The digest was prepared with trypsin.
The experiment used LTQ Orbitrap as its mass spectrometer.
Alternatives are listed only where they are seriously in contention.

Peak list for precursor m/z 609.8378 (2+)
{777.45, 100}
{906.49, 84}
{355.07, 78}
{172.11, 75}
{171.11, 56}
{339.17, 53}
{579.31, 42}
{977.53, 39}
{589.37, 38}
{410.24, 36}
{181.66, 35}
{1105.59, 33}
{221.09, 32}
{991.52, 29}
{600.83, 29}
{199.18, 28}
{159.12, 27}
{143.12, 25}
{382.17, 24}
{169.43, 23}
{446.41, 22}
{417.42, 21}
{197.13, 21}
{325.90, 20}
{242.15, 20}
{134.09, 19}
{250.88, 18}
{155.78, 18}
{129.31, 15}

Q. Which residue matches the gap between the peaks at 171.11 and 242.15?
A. The gap comes to 71.04. The residue that fits is alanine (A), residue mass 71.04.

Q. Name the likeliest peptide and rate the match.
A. LGAAESTSLITR
Posterior probability: 99%

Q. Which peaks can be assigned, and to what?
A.
589.37,y5
777.45,y7
906.49,y8
977.53,y9
1105.59,y11
171.11,b2
242.15,b3
143.12,a2
600.83,precursor-H2O(2+)

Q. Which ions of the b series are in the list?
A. b2 and b3.

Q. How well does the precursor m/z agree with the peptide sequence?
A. Error -0.4 ppm vs. calculated m/z 609.8381.